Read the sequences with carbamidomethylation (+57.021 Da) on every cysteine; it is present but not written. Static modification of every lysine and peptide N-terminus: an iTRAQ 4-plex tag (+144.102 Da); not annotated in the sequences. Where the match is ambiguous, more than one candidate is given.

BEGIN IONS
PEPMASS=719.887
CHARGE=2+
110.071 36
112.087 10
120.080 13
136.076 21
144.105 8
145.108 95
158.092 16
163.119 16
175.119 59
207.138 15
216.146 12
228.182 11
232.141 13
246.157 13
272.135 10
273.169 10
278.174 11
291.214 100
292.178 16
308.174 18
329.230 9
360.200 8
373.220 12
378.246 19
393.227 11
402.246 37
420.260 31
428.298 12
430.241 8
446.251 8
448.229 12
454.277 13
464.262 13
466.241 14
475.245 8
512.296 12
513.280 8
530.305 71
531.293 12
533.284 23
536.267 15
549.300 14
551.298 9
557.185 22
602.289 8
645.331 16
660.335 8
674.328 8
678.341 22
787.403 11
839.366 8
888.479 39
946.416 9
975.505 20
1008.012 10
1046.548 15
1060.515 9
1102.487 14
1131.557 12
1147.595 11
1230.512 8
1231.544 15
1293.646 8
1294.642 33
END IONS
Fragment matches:
y1	291.214
y2	420.260
y3	549.300
y4	678.341
y6	888.479
y7	975.505
y8	1046.548
y9	1147.595
b1	292.178
b2	393.227
b3	464.262
b4	551.298
y2-H2O	402.246
y3-H2O	531.293
y4-H2O	660.335
b3-H2O	446.251
b4-H2O	533.284
F immonium	120.080
tag ion	145.108
Match: FTASPLEEEK (confidence 99%)
Modified residues: only the fixed ones
Chemical formula: C59[13C]6H103N13[15N]2O21
Theoretical neutral mass: 1437.7595 Da
Explained intensity: 42%
Species: Mus musculus
Measured neutral mass: 1437.759 Da
Residues the ladder does not order: P5-L6

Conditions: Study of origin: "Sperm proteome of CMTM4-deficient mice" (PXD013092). The biological material was derived from Mus musculus. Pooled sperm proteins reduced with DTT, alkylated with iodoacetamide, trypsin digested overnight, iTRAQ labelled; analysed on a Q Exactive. Recorded for this sample: material: sperm; itraq mix: Cmtm4 knockout and wild type. The peptides result from digestion with trypsin. Acquisition was done on Q Exactive.